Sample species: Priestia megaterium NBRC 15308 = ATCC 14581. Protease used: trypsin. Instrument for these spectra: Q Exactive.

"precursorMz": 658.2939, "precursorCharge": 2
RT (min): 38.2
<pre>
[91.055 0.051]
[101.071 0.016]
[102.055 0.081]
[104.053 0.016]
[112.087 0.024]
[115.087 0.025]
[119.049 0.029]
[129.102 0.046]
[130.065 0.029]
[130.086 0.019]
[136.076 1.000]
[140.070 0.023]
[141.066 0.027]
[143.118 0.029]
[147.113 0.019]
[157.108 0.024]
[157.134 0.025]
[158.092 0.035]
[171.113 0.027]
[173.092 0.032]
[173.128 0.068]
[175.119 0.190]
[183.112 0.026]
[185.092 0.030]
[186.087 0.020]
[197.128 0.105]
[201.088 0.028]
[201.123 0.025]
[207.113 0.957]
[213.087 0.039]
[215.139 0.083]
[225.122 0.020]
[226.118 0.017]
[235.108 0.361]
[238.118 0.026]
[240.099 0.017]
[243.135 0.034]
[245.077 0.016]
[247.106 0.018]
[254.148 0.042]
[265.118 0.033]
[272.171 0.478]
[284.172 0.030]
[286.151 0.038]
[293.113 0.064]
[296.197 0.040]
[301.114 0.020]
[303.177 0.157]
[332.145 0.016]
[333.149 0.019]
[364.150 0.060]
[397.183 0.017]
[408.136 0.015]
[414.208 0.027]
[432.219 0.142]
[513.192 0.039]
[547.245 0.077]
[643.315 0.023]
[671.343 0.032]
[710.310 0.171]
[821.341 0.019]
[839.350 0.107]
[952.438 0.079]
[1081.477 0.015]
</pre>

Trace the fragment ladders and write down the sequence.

Neutral precursor mass: 1314.573 Da, from m/z 658.2939 at charge 2+.

y fragments, read from the C-terminus, starting with one water and one proton (19.018):
y1 175.119: +156.101 = R
y2 303.177: +128.058 = Q
y3 432.219: +129.042 = E
y4 547.245: +115.026 = D
y5 710.310: +163.065 = Y
y6 839.350: +129.040 = E
y7 952.438: +113.088 = L/I
y8 1081.477: +129.039 = E
Interval from the last y ion to the full peptide (MH+): 234.10 = a gap that could be A + Y, or F + S, or H + P

b series read N-terminus first; origin at a proton (1.007):
b2 235.108: +234.101 = a gap that could be A + Y, or F + S, or H + P
b3 364.150: +129.042 = E

Result: [234.101 Da]ELEYDEQR, incomplete where a mass is shown. Each L may be isoleucine.

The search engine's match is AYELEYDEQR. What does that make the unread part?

AY weighs 234.100, for the gap of 234.101.
Whole peptide: calculated 1314.573 Da, measured 1314.573.

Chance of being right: 99%
Peaks accounted for:
* 136.076 = imm Y
* 207.113 = a2
* 235.108 = b2
* 175.119 = y1
* 710.310 = y5
* 303.177 = y2
* 432.219 = y3
* 839.350 = y6
* 215.139 = int(EL-CO)
* 102.055 = imm E
* 952.438 = y7
* 547.245 = y4
* 293.113 = int(YE)
* 364.150 = b3
* 286.151 = y2-NH3
* 158.092 = y1-NH3
* 243.135 = int(EL)
* 265.118 = int(YE-CO)
* 414.208 = y3-H2O
* 112.087 = imm R-NH3
* 157.108 = y1-H2O
* 225.122 = int(EL-H2O)
* 821.341 = y6-H2O
* 101.071 = imm Q
* 245.077 = int(DE)
* 1081.477 = y8
* 408.136 = int(EYD)